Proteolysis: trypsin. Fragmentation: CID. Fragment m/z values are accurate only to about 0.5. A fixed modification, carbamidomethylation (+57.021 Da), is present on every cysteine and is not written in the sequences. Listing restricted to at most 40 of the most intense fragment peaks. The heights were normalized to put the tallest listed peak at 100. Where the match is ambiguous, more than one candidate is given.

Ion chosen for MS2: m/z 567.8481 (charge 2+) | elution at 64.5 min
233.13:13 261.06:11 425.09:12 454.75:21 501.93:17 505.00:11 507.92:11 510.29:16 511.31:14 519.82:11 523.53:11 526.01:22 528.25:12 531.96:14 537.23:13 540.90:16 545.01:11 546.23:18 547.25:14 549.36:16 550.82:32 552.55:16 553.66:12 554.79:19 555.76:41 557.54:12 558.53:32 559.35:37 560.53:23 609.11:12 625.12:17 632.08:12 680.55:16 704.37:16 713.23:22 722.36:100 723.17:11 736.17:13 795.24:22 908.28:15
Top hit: LLVALVSTYR
Assignment confidence: 0.90
Mass error: +0.7 ppm
Intensity explained: 18%
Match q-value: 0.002
Residues the ladder does not order: V3-L5, S7-R10
Annotation:
- 558.53: parent-18(2+)
- 526.01: y4
- 454.75: y8(2+)
- 625.12: y5
- 510.29: b5
- 908.28: y8
- 609.11: b6